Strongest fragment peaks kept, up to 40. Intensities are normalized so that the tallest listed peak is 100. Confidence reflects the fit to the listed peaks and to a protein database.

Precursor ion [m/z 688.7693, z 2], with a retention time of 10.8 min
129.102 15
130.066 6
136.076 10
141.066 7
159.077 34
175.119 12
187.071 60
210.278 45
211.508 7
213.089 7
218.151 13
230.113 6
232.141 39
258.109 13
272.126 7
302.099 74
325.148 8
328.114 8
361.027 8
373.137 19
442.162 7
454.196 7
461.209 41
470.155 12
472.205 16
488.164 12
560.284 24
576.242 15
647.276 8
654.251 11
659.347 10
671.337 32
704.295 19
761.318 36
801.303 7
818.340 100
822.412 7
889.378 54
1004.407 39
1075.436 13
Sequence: DADADAGGGADGGDGR (prob. 99%)
Explained intensity: 70%
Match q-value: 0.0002
Organism: Homo sapiens
Order not shown by the fragments: D1-A2, G12-D14
Assigned peaks: 818.340 y10 | 302.099 b3 | 187.071 b2 | 889.378 y11 | 461.209 y5 | 1004.407 y12 | 232.141 y2 | 761.318 y9 | 159.077 a2 | 704.295 y8 | 373.137 b4 | 576.242 y6 | 1075.436 y13 | 258.109 internal ADA | 488.164 b5 | 175.119 y1 | 470.155 b5-H2O | 647.276 y7 | 801.303 b10

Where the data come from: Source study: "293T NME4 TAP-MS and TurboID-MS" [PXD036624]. The origin of the sample is Homo sapiens. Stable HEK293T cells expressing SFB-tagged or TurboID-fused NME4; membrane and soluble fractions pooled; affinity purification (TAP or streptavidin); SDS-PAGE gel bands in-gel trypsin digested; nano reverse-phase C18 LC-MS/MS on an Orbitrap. Experimental condition: strain: HEK293T; material: cells; treatment: bait: NME4. Proteins were subjected to digestion with trypsin. The instrument was Q Exactive HF, and the fragmentation method was HCD.